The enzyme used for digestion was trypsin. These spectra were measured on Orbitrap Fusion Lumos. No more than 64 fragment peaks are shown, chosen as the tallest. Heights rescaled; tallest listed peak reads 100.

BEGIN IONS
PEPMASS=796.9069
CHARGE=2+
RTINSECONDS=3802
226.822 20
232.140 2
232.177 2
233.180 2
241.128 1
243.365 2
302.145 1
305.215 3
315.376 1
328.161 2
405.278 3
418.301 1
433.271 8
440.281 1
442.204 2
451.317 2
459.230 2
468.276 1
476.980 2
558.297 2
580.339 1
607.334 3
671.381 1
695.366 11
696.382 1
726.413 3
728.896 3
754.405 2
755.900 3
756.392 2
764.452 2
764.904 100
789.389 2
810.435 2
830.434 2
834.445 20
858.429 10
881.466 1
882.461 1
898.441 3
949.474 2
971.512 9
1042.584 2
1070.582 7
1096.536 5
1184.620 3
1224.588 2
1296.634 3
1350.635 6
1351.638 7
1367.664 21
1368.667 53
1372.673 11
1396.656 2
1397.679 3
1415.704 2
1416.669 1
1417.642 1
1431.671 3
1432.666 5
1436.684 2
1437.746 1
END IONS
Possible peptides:
* [TMTpro]-QFDYLVNSM[Oxidation]R (prob. 0.90)
Modified residues: a TMTpro tag on the N-terminus and oxidation on M9 | Theoretical neutral mass: 1591.7989 Da | Bond coverage: 7 of 9 | Neutral mass: 1591.799 Da | Order taken from the database: S8-R10
Annotation: 305.22 (whole tag), 405.28 (a1), 433.27 (b1), 459.23 (y4-64), 558.30 (y5-64), 580.34 (b2), 671.38 (y6-64), 695.37 (b3), 764.90 (precursor-64^2+), 830.43 (a4), 834.45 (y7-64), 858.43 (b4), 898.44 (y7), 949.47 (y8-64), 971.51 (b5), 1042.58 (a6), 1070.58 (b6), 1096.54 (y9-64), 1184.62 (b7)